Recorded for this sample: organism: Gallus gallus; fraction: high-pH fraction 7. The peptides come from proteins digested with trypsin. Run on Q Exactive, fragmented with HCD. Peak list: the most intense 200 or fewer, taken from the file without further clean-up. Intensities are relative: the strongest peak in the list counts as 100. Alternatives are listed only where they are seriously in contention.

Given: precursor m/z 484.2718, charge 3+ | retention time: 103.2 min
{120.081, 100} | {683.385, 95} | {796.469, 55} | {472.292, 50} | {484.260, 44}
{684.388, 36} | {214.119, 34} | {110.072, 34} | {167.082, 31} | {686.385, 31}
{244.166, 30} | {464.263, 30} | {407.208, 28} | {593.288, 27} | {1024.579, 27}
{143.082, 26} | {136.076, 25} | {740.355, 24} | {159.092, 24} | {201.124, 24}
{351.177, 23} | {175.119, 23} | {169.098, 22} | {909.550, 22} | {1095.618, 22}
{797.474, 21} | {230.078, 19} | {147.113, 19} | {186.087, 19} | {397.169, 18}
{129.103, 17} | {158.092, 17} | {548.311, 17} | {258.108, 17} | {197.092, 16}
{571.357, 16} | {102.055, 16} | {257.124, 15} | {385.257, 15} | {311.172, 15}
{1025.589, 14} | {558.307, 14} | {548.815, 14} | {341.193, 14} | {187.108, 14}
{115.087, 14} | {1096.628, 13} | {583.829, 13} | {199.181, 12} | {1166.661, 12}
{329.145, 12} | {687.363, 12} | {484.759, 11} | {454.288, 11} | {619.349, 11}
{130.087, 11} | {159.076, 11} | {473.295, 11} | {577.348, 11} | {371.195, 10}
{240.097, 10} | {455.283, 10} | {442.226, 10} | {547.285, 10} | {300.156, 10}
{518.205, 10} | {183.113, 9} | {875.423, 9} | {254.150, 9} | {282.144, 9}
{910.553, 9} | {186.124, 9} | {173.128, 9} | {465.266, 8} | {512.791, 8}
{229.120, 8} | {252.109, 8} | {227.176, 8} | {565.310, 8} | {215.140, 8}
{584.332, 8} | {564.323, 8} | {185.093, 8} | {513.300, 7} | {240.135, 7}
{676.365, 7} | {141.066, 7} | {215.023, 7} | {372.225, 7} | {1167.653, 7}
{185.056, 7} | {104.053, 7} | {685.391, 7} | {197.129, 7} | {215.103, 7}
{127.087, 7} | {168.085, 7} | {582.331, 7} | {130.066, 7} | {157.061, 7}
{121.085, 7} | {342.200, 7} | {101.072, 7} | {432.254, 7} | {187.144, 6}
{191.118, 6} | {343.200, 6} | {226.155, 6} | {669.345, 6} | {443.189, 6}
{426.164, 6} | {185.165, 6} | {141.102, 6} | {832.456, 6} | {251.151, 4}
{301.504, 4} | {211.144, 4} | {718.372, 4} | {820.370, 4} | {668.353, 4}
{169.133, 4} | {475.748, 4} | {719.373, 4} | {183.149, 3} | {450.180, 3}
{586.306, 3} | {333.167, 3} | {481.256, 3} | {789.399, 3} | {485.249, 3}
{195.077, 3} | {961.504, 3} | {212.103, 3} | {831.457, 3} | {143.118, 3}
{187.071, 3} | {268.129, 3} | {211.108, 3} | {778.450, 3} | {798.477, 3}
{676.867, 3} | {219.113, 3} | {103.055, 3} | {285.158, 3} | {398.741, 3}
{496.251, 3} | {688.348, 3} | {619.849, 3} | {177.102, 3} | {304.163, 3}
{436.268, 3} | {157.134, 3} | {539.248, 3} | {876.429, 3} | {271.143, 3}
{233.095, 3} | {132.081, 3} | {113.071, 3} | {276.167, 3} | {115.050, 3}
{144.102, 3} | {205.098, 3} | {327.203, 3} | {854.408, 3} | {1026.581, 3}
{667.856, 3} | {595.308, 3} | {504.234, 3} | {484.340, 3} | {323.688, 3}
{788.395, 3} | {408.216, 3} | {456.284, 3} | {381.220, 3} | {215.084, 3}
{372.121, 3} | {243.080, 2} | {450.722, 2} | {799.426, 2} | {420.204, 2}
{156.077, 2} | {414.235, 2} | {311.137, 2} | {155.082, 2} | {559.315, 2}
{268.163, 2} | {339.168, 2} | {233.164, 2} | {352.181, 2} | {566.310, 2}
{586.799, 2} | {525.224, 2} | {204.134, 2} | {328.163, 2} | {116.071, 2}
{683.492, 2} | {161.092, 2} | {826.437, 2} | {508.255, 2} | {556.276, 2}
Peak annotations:
147.113 y1 +K
341.193 y2 +H[+57.0215]
582.331 y4 +QI
683.385 y5 +T
796.469 y6 +I
398.741 y6 2+
909.550 y7 +L
455.283 y7 2+
1024.579 y8 +D
512.791 y8 2+
1095.618 y9 +A
548.311 y9 2+
1166.661 y10 +A
583.829 y10 2+
619.349 y11 2+ +A
676.365 y12 2+ +N
214.119 b2 +VN
285.158 b3 +A
129.103 y1-H2O
130.087 y1-NH3
436.268 y3-H2O
564.323 y4-H2O
565.310 y4-NH3
778.450 y6-H2O
667.856 y12-NH3 2+
197.092 b2-NH3
268.129 b3-NH3
339.168 b4-NH3
525.224 b6-NH3
186.124 a2
257.124 internal-NAA
258.108 internal-AAD
300.156 internal-ADL
328.163 internal-NAAA
329.145 internal-AAAD
342.200 internal-DLI
343.200 internal-ITQ
371.195 internal-AADL
456.284 internal-LITQ
101.072 Q immonium
110.072 H immonium
548.815 y9 2+ 13C
566.310 y4-NH3 13C
584.332 y10 2+ 13C
619.849 y11 2+ 13C
668.353 y12-NH3 2+ 13C
676.867 y12 2+ 13C
684.388 y5 13C
685.391 y5 13C2
797.474 y6 13C
798.477 y6 13C2
910.553 y7 13C
1025.589 y8 13C
1096.628 y9 13C
Peptide: VNAAADLITQIH[+57.0215]K (fairly confident)
Modified residues: carbamidomethylation on H12; Calculated monoisotopic mass: 1449.7940 Da; Precursor error: -0.3 ppm; Share of listed intensity explained: 35%; Protein match: Fatty acid synthase (FASN, P12276); Order not fixed by the main ion series: Q10-I11